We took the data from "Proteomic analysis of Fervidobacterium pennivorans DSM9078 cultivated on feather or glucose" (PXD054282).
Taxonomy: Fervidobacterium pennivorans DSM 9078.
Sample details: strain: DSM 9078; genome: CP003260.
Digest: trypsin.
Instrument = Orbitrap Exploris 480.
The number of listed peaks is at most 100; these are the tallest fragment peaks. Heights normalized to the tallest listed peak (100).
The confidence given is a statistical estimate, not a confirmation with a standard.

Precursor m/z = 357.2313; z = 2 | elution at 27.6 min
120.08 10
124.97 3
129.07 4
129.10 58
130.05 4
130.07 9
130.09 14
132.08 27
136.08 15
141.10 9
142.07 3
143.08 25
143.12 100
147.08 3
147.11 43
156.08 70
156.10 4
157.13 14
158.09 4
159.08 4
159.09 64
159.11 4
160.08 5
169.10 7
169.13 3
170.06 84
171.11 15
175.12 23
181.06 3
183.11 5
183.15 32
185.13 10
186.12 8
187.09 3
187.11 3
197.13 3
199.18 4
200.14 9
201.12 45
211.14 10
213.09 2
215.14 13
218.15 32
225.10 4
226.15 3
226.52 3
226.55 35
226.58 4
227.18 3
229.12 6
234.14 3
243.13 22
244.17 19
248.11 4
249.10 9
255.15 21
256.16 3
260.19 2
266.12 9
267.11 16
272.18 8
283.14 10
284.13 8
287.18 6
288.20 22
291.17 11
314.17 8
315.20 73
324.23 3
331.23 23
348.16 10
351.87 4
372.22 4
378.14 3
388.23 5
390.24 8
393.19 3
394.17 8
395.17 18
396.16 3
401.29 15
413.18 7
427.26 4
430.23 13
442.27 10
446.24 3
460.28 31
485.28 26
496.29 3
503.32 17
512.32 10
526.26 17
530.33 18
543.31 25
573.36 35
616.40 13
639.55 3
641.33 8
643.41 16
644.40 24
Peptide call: PILVGSK [likely]
Neutral mass: 712.448 Da
Peaks accounted for: 147.11 [y1] | 234.14 [y2] | 291.17 [y3] | 390.24 [y4] | 503.32 [y5] | 616.40 [y6] | 211.14 [b2] | 324.23 [b3] | 129.10 [y1-H2O] | 130.09 [y1-NH3] | 372.22 [y4-H2O] | 187.11 [y4-NH3²⁺] | 183.15 [a2]